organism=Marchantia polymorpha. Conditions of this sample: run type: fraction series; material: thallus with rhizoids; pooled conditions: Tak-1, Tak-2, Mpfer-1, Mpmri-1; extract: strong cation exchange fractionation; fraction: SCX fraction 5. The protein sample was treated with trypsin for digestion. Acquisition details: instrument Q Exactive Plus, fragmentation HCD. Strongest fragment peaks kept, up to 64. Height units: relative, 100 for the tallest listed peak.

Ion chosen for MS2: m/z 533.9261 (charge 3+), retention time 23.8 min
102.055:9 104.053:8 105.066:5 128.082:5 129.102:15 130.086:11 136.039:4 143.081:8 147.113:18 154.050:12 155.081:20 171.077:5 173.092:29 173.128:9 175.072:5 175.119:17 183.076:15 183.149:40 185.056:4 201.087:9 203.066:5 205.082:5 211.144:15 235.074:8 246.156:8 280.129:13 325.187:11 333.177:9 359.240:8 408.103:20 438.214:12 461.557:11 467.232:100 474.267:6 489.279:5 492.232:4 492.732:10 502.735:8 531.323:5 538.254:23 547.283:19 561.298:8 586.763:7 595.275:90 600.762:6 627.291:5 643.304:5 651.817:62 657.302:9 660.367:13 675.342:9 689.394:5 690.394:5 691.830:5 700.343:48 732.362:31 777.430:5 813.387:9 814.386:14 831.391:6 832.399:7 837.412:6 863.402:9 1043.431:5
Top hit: EAPLNAEQREEGEK
Match confidence: high, 99%
Calculated mass: 1598.7536 Da | Precursor error: +1.8 ppm | Backbone bonds with an ion: 8 of 13 | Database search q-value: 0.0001 | Order taken from the database: E1-A2, Q8-E11, G12-E13
Matched peaks:
147.113 → y_1
333.177 → y_3
438.214 → y_7++
502.735 → y_8++
538.254 → y_9++
595.275 → y_10++
651.817 → y_11++
700.343 → y_12++
467.232 → y_12+++
201.087 → b_2
129.102 → y_1-H2O
130.086 → y_1-NH3
586.763 → y_10-NH3++
643.304 → y_11-NH3++
691.830 → y_12-NH3++
183.076 → b_2-H2O
280.129 → b_3-H2O
102.055 → a_1
173.092 → a_2
183.149 → internal-PL-CO
211.144 → internal-PL
325.187 → internal-PLN